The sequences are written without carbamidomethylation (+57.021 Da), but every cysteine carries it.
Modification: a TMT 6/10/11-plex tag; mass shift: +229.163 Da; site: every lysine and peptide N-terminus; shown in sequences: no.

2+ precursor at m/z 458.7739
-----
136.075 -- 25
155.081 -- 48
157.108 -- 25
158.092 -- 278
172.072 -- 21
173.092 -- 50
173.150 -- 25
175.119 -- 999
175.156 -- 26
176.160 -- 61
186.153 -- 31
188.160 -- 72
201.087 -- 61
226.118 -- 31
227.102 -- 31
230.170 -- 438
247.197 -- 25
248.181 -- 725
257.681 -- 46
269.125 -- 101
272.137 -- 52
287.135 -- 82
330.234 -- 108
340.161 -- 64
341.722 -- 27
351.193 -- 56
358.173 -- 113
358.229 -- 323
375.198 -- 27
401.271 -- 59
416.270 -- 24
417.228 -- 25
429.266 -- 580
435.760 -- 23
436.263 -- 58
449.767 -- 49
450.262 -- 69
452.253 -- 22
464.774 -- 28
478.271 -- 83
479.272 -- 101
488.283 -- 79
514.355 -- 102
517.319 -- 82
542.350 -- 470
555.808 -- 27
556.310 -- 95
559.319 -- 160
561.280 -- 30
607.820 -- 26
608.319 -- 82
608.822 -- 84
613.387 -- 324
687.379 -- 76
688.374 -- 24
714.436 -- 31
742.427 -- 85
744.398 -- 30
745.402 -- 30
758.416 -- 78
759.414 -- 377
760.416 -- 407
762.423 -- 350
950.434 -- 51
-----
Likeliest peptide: AGAIAER
Confidence: high, 95%
Could also be: none close
PTMs: only the fixed ones | Chemical formula: C36[13C]4H70N11[15N]O12 | Error: -0.9 ppm | Protein: Laminin subunit beta-2 (LAMB2, P55268) | Protein's organism: Homo sapiens | Measured neutral mass: 915.533 Da | Stretches of unproven order: A1-G2
Fragment matches:
- 157.108: y1-H2O
- 158.092: y1-NH3
- 173.092: internal-AE-CO
- 175.119: y1
- 201.087: internal-AE
- 230.170: whole tag
- 287.135: y2-NH3
- 330.234: a2
- 358.173: y3-NH3
- 358.229: b2
- 375.198: y3
- 401.271: a3
- 429.266: b3
- 449.767: p-H2O^2
- 450.262: p-NH3^2
- 488.283: y4
- 514.355: a4
- 542.350: b4
- 559.319: y5
- 613.387: b5
- 714.436: a6
- 742.427: b6

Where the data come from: The sample is from Homo sapiens. Sample details: material: lung tissue; clinical group: never-smoker lung adenocarcinoma without EGFR or ALK alteration; extract: tryptic peptides, high-pH reversed-phase fraction, global proteome; fraction: 23. Protease used: trypsin. Instrument used: Q Exactive. Fragmentation used: HCD.